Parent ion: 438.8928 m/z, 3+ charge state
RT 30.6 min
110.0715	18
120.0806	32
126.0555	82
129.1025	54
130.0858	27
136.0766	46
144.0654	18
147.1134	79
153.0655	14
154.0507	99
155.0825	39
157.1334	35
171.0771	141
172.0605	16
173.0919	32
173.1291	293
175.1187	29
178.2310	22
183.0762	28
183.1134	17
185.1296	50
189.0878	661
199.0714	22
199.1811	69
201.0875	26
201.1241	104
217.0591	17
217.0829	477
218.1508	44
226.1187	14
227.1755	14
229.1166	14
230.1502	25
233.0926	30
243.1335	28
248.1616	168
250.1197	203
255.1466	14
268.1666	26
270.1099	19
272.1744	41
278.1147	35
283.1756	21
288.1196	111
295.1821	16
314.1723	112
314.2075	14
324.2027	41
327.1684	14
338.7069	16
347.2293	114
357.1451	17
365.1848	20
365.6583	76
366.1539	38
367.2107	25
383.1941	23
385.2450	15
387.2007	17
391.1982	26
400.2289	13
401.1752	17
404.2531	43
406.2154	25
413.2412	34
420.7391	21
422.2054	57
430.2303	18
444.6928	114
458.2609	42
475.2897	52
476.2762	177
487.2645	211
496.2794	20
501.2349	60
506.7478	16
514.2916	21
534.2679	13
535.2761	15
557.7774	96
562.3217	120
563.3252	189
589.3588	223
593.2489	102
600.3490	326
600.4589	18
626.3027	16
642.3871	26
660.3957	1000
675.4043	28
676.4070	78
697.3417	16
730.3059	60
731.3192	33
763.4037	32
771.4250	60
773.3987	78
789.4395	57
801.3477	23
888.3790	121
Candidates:
- TVLISAHGNSC(cam)R (secure, 99%)
Mods: carbamidomethylation on C11
Calculated monoisotopic mass: 1313.6510 Da
Precursor error: +4.2 ppm
Share of listed intensity explained: 17%
Bonds covered: 7 of 11
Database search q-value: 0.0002
Observed mass: 1313.657 Da
Order not fixed by the main ion series: T1-V2, G8-C11
Explained peaks: 110.0715 is immonium H, 173.1291 is a2, 175.1187 is y1, 183.1134 is b2-H2O, 201.1241 is b2, 288.1196 is y5-H2O++, 314.2075 is b3, 357.1451 is y6-NH3++, 365.6583 is y6++, 401.1752 is y7++, 444.6928 is y8++, 501.2349 is y9++, 557.7774 is y10++, 593.2489 is y5, 730.3059 is y6, 801.3477 is y7, 888.3790 is y8
Further peaks fit a co-eluting peptide: EALSASVAK (2+, m/z 438.25): 147.1134 is y1, 201.0875 is b2, 218.1508 is y2, 314.1723 is b3, 404.2531 is y4, 475.2897 is y5, 562.3217 is y6, 675.4043 is y7

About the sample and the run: Enzymatic digestion was performed using trypsin. Data were collected with HCD fragmentation on Orbitrap Fusion Lumos.